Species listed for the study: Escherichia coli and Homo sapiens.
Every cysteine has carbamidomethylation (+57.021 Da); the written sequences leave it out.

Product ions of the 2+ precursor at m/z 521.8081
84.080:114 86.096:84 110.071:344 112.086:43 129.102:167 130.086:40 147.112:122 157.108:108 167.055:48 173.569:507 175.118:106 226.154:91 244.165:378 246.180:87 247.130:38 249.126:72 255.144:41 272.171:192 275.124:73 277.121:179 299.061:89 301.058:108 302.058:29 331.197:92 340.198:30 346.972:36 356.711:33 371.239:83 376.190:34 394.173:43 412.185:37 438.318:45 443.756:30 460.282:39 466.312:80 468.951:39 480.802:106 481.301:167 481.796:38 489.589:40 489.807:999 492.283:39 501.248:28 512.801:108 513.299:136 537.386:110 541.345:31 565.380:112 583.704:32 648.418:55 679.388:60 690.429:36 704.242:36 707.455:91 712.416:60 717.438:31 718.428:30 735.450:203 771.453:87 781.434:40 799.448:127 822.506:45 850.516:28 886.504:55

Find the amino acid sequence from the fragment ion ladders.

The 2+ precursor ion, m/z 521.8081, has neutral mass 1041.602 Da.

Here is the y series, read from the C-terminus and starting from water plus a proton (19.018):
y1 147.112: +128.094 = K
y2 244.165: +97.053 = P
y3 331.197: +87.032 = S
y 886.504: +555.307 = an open gap
MH+ - last y ion: 156.10 = R

b series, N-terminal residue first, counted from a proton (1.007):
b 466.312: +465.305 = an open gap
b 565.380: +99.068 = V
b 712.416: +147.036 = M(+15.99)
b 799.448: +87.032 = S
Mass difference, last b ion to MH+ minus H2O: 225.15 = tentatively K + P, order unknown

b 466.312 plus y 886.504 differs from the neutral mass plus two protons by 309.20 = an open gap

Reading, N- to C-terminus: R{309.20}VM(+15.99)SPK (unresolved stretches are given as masses).

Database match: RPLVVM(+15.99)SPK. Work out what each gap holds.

PLV accounts for the 309.20 gap (calc. 309.205).
Peptide mass: 1041.600 Da (calculated).

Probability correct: 99%
Annotated peaks:
* 84.08 = imm(K-NH3)
* 86.10 = imm(L/I)
* 112.09 = imm(R-NH3)
* 129.10 = y1-H2O
* 130.09 = y1-NH3
* 147.11 = y1
* 226.15 = y2-H2O
* 244.17 = y2
* 331.20 = y3
* 356.71 = b6++
* 438.32 = a4
* 443.76 = y8++
* 466.31 = b4
* 489.81 = parent-CH4SO++
* 512.80 = parent-H2O++
* 513.30 = y5-CH4SO
* 537.39 = a5
* 565.38 = b5
* 648.42 = b6-CH4SO
* 712.42 = b6
* 735.45 = b7-CH4SO
* 771.45 = a7
* 781.43 = b7-H2O
* 799.45 = b7
* 822.51 = y8-CH4SO
* 886.50 = y8